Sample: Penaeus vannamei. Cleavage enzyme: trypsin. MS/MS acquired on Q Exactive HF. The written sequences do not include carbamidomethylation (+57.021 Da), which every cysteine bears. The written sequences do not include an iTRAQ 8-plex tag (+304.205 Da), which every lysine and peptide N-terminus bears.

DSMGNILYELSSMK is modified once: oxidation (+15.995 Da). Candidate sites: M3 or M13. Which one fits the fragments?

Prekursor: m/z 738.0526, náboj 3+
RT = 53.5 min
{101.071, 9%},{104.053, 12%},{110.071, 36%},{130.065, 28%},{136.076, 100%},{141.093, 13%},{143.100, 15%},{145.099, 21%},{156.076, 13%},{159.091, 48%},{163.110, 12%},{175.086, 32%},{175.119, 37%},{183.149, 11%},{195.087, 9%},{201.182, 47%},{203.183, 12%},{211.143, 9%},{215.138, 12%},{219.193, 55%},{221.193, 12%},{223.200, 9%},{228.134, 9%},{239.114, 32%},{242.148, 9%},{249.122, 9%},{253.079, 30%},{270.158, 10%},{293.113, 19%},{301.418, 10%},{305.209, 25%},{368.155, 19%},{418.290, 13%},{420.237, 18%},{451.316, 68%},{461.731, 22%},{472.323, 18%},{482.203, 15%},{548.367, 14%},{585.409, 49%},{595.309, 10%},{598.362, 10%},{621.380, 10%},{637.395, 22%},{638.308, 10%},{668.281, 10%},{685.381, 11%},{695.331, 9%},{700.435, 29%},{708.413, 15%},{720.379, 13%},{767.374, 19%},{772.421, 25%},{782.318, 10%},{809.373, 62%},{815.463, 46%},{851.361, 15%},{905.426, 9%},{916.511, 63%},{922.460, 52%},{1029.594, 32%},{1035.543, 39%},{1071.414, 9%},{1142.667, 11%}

DSMGNILYELSSM[Oxidation]K, with M13 as the site. There is a fit between b5 at 809.373, b6 at 922.460 and b7 at 1035.543 and M13, and none between b5 at 809.373, b6 at 922.460 and b7 at 1035.543 and M3.

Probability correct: 99%
Fragment matches:
y1: 451.316
y2: 598.362
y3: 685.381
y4: 772.421
b1: 420.237
b3: 638.308
b4: 695.331
b5: 809.373
b6: 922.460
b7: 1035.543
y3-CH4SO: 621.380
y4-CH4SO: 708.413
b6-NH3: 905.426
imm(M): 104.053
imm(Y): 136.076
whole tag: 305.209